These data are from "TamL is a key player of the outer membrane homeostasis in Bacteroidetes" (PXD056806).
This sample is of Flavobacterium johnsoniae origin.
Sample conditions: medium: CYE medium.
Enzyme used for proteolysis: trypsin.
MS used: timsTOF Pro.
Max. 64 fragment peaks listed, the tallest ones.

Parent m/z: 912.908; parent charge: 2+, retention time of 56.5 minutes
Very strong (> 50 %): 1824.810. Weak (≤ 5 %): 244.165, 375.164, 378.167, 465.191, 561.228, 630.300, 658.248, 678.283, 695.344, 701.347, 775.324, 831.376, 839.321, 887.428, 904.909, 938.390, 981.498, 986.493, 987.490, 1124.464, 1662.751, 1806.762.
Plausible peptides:
1. YPNADDYVWAQEEPK: probable
Monoisotopic mass: 1823.8002 Da | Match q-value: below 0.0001
Interpreted peaks:
m/z 244.17: y2 +PK
m/z 701.35: y6
m/z 887.43: y7 +W
m/z 986.49: y8 +V
m/z 831.38: y14++
m/z 375.16: b3 +YPN
m/z 561.23: b5 +AD
m/z 839.32: b7 +DY
m/z 938.39: b8 +V
m/z 1124.46: b9 +W
m/z 658.25: b6-H2O
m/z 1824.81: prec
m/z 987.49: y8 isotope